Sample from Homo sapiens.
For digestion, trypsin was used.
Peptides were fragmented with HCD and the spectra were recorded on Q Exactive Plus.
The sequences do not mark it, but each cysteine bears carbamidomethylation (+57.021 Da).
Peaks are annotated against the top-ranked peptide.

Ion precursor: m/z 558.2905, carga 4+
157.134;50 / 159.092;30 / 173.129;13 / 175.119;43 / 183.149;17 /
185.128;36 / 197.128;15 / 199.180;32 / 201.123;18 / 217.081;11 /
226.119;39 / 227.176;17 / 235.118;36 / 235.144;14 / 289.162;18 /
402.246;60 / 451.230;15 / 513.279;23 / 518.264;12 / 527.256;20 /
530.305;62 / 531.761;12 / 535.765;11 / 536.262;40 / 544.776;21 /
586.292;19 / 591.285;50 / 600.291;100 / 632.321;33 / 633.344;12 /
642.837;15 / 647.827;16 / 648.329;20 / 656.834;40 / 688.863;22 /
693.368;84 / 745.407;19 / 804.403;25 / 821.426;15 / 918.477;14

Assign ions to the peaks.
600.291	b9++
693.368	y5+
530.305	y4+
402.246	y3+
591.285	b9-H2O++
175.119	y1+
656.834	b10++
536.262	b8++
226.119	internal PQ
235.118	b2+
159.092	imm W
804.403	y6-NH3+
513.279	y4-NH3+
648.329	b10-H2O++ isotope
527.256	b8-H2O++
289.162	y2+
647.827	b10-H2O++
821.426	y6+
451.230	y7-NH3++
918.477	y7+

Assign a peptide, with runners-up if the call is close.
HPWIVHWDQLPQYQLNR
Confidence in the match: 0.99

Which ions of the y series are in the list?
y1, y2, y3, y4, y5, y6 and y7.

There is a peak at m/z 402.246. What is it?
m/z 402.246, ion y3+, the last 3 residues (LNR), charge 1+.